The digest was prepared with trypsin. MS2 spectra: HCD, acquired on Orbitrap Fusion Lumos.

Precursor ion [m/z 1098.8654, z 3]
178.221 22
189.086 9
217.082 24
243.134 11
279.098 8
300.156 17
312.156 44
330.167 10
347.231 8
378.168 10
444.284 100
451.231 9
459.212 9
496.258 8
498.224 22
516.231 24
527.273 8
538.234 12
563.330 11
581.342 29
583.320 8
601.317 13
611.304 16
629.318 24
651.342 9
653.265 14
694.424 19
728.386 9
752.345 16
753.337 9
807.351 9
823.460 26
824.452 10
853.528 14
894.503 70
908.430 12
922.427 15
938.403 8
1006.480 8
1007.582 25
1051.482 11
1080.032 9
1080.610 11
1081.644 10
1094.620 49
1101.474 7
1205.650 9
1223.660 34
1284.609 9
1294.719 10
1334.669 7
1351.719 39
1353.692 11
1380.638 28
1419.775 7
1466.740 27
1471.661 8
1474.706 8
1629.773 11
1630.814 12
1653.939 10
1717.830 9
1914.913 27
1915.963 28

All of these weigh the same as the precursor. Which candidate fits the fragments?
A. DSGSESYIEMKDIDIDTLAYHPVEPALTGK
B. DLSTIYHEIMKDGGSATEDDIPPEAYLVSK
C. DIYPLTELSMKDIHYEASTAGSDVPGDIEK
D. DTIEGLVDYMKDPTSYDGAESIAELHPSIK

Candidate D, DTIEGLVDYMKDPTSYDGAESIAELHPSIK. Matching b and y ions: 1 for A, 0 for B, 0 for C and 22 for D.

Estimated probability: 0.99
Matched peaks: a2 189.086; b2 217.082; internal IE 243.134; internal DY 279.098; internal IEG 300.156; b3-H2O 312.156; b3 330.167; y3 347.231; internal VDY 378.168; y4 444.284; internal AELH 451.231; b4 459.212; b5-H2O 498.224; b5 516.231; internal DYMK 538.234; y5-H2O 563.330; y5 581.342; a6 601.317; b6-H2O 611.304; b6 629.318; y6 694.424; b7 728.386; y7 823.460; y8 894.503; b9 1006.480; y9 1007.582; y10 1094.620; y11-H2O 1205.650; y11 1223.660; y12 1294.719; y13-NH3 1334.669; y13 1351.719; b12 1380.638; y14 1466.740; b27++ 1474.706; y18 1914.913